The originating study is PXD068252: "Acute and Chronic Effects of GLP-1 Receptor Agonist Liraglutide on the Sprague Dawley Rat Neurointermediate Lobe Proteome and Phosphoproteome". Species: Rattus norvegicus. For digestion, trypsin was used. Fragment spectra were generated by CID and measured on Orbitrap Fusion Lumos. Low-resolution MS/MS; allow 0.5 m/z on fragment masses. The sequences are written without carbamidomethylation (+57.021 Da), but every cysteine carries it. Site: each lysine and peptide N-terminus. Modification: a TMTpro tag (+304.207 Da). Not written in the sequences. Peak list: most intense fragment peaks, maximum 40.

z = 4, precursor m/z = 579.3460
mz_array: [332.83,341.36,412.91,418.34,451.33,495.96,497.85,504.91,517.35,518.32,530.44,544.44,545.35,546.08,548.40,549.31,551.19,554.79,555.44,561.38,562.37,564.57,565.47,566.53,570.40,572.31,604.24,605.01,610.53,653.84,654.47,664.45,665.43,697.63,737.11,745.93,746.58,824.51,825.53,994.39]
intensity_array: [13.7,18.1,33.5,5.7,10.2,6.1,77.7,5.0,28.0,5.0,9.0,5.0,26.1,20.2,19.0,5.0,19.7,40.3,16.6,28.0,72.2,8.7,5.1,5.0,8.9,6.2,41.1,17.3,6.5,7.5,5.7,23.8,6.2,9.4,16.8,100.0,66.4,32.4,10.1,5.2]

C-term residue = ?
That is lysine (K).

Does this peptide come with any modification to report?
No, nothing to report.

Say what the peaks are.
332.83 = b3 2+; 412.91 = b4 2+; 418.34 = b1; 451.33 = y1; 497.85 = y11 3+; 517.35 = b2; 518.32 = b2 M+1; 530.44 = y2-H2O; 548.40 = y2; 549.31 = y2 M+1; 551.19 = y12 3+; 554.79 = y7 2+ or b7 2+; 604.24 = y8 2+ or b8 2+; 653.84 = y9 2+; 664.45 = b3; 665.43 = b3 M+1; 697.63 = y10 2+; 737.11 = y11-H2O 2+; 745.93 = y11 2+; 824.51 = b4; 825.53 = b4 M+1

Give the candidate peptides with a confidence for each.
1) IVFCPSVVPVNHLPK [0.99]

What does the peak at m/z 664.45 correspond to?
The ion at m/z 664.45 is b3, corresponding to the first 3 residues (IVF), charge 1+.

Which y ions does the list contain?
y1, y2, y9, y10, y11 and y12.

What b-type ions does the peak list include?
b1, b2, b3 and b4.

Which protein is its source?
von Willebrand factor A domain-containing protein 5A (Vwa5al1, D4A1U8), residues 745 to 759.